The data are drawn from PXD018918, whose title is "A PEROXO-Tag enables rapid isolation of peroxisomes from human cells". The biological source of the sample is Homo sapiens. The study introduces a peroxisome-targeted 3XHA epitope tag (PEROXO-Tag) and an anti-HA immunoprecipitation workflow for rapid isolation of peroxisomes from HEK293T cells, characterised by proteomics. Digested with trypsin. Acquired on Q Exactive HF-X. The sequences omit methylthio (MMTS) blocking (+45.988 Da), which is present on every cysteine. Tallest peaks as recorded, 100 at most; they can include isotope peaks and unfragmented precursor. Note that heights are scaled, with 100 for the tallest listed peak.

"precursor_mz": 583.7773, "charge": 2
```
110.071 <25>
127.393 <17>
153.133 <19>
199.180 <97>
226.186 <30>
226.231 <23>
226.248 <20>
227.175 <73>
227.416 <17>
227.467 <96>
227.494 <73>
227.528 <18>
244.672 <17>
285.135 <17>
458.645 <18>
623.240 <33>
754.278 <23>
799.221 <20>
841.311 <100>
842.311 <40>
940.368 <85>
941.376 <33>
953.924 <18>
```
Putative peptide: LLVSMCQGNR (confidence 0.90)
Calculated mass: 1165.5406 Da | Explained intensity: 40% | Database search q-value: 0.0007 | Precursor neutral mass: 1165.540 Da | Order not shown by the fragments: C6-R10
Matched peaks: {"199.180": "a2", "227.175": "b2", "623.240": "y5", "754.278": "y6", "841.311": "y7", "842.311": "y7 13C"}